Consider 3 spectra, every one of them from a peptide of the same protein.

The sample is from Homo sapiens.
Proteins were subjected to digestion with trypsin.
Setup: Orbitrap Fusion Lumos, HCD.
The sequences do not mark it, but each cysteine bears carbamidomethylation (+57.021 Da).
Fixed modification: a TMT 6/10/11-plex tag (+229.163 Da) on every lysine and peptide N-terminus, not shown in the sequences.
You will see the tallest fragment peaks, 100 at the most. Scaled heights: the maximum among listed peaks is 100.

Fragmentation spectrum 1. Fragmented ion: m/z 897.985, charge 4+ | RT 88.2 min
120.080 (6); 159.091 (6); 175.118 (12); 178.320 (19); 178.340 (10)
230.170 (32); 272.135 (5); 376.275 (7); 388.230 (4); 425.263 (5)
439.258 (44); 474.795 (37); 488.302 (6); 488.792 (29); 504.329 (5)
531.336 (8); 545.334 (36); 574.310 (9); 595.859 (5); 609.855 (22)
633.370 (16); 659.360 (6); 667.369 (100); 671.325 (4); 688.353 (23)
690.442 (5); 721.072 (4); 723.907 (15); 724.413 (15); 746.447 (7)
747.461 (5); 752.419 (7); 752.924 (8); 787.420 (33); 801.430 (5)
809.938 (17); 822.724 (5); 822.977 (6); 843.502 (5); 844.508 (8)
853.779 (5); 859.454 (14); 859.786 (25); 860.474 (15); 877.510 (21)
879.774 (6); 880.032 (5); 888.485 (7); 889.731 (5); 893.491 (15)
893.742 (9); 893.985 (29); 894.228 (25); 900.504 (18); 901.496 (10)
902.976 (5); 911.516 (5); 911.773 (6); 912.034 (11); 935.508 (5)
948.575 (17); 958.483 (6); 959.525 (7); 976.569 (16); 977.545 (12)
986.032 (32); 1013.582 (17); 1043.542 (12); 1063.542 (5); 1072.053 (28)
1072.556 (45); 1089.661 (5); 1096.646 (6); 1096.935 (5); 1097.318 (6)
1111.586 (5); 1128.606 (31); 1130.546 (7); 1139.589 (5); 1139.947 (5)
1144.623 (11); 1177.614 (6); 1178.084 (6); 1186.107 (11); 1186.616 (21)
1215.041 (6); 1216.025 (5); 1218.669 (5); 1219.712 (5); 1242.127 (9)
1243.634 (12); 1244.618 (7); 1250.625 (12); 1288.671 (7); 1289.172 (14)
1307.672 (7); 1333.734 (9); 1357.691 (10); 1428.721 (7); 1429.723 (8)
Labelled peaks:
m/z 667.369: b9(2+)
m/z 1072.556: y17(2+) 13C
m/z 439.258: b5(2+)
m/z 545.334: b7(2+)
m/z 787.420: y6
m/z 986.032: y15(2+)
m/z 230.170: cleaved tag
m/z 1128.606: y9
m/z 488.792: b6(2+)
m/z 893.985: y13(2+) 13C
m/z 1072.053: y17(2+)
m/z 859.786: b19(3+) 13C
m/z 688.353: y5
m/z 609.855: b8(2+)
m/z 877.510: b5
m/z 1186.616: y19(2+) 13C
m/z 900.504: y7
m/z 1013.582: y8
m/z 809.938: b12(2+)
m/z 976.569: b6
m/z 860.474: b5-NH3
m/z 893.491: y13(2+)
m/z 724.413: b10(2+) 13C
m/z 723.907: b10(2+)
m/z 1289.172: b19(2+) 13C
m/z 859.454: b19(3+)
m/z 1250.625: y20(2+)
m/z 1243.634: y10
m/z 175.118: y1
m/z 1043.542: y16(2+)
m/z 1186.107: y19(2+)
m/z 1357.691: y11
m/z 1333.734: b9
m/z 1242.127: y20-NH3(2+)
m/z 574.310: y4
m/z 752.924: b11(2+) 13C
m/z 1429.723: y12 13C
m/z 752.419: b11(2+)
m/z 1428.721: y12
m/z 1288.671: b19(2+)
m/z 746.447: b4-NH3
m/z 159.091: W immonium
m/z 1089.661: b7
m/z 801.430: b12-NH3(2+)
m/z 272.135: y2-NH3
m/z 1063.542: y17-NH3(2+)
m/z 1111.586: y9-NH3
m/z 721.072: b15(3+)
m/z 671.325: y5-NH3
m/z 388.230: y3
Top candidate: RYTLNVLEDLGDGQKANDDIIVNWVNR [0.99]

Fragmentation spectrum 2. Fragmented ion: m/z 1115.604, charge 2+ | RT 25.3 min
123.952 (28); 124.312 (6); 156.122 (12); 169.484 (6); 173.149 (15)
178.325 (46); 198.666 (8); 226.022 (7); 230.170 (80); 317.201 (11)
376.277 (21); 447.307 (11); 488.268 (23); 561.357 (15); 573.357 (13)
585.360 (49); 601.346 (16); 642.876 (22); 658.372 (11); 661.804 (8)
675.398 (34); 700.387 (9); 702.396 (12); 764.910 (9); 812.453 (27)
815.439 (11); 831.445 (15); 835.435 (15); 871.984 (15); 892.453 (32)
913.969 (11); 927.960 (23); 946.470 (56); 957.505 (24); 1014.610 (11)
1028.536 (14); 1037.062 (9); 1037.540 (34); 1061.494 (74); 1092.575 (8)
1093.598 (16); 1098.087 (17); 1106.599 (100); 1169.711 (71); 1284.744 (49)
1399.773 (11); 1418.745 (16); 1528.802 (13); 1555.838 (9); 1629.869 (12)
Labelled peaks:
m/z 1106.599: precursor-H2O(2+)
m/z 230.170: cleaved tag
m/z 1061.494: b8
m/z 1169.711: y6
m/z 946.470: b7
m/z 1284.744: y7
m/z 675.398: y4
m/z 892.453: b12(2+)
m/z 812.453: y5
m/z 957.505: y13(2+)
m/z 927.960: b13(2+)
m/z 488.268: b3
m/z 642.876: y7(2+)
m/z 376.277: y1
m/z 1418.745: b9
m/z 601.346: b4
m/z 871.984: y11(2+)
m/z 561.357: y3
m/z 835.435: b11(2+)
m/z 831.445: b6
m/z 573.357: a4
m/z 1528.802: y9
m/z 1629.869: y10
m/z 702.396: b5
m/z 815.439: y10(2+)
m/z 317.201: b1
m/z 447.307: y2
m/z 1399.773: y8
m/z 658.372: y4-NH3
m/z 1555.838: b10
m/z 700.387: y8(2+)
m/z 764.910: y9(2+)
Top candidate: SGNLTEDDKHNNAK [0.99]

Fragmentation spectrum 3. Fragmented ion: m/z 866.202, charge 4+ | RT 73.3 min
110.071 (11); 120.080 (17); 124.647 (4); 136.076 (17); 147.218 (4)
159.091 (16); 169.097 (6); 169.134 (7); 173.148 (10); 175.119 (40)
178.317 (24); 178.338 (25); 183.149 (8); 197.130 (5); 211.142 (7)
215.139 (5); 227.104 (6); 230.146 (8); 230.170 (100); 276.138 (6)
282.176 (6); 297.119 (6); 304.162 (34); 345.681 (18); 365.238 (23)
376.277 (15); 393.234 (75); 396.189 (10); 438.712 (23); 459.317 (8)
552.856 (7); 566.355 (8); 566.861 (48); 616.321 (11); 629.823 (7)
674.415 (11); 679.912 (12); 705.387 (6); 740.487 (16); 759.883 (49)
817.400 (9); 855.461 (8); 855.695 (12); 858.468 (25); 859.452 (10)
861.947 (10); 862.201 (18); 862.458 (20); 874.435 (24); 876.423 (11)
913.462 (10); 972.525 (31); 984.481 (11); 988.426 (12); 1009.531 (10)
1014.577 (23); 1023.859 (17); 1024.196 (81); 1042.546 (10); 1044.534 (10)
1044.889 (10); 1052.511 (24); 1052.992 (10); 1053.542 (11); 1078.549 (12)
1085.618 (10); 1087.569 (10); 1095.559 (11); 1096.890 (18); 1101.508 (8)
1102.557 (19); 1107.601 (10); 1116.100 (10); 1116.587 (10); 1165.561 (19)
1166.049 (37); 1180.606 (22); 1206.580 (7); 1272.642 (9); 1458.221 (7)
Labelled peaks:
m/z 230.170: cleaved tag
m/z 393.234: b1
m/z 759.883: y12(2+)
m/z 566.861: b6(2+)
m/z 175.119: y1
m/z 304.162: y2
m/z 972.525: b13(2+)
m/z 858.468: b11(2+)
m/z 1052.511: y17(2+)
m/z 365.238: a1
m/z 438.712: y7(2+)
m/z 862.458: precursor-NH3(4+) 13C2
m/z 1165.561: y19(2+)
m/z 345.681: y5(2+)
m/z 862.201: precursor-NH3(4+) 13C
m/z 1023.859: y24(3+)
m/z 136.076: Y immonium
m/z 159.091: W immonium
m/z 740.487: internal PALTK
m/z 679.912: b8(2+)
m/z 988.426: y8-NH3
m/z 1053.542: b23(3+)
m/z 674.415: b4
m/z 616.321: y10(2+)
m/z 876.423: y7
m/z 861.947: precursor-NH3(4+)
m/z 1116.100: b15(2+)
m/z 817.400: y13(2+)
m/z 1101.508: y9-NH3
m/z 169.097: internal PA
m/z 227.104: internal PE
m/z 197.130: internal LT-H2O
m/z 215.139: internal LT
Top candidate: YPALTKPENQDIDWTLLEGETREER [0.99]

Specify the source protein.
Plastin-3 (PLS3, P13797).

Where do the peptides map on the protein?
YPALTKPENQDIDWTLLEGETREER (377-401), RYTLNVLEDLGDGQKANDDIIVNWVNR (504-530), SGNLTEDDKHNNAK (574-587).

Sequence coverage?
Of 630 residues, they cover 66 (10%).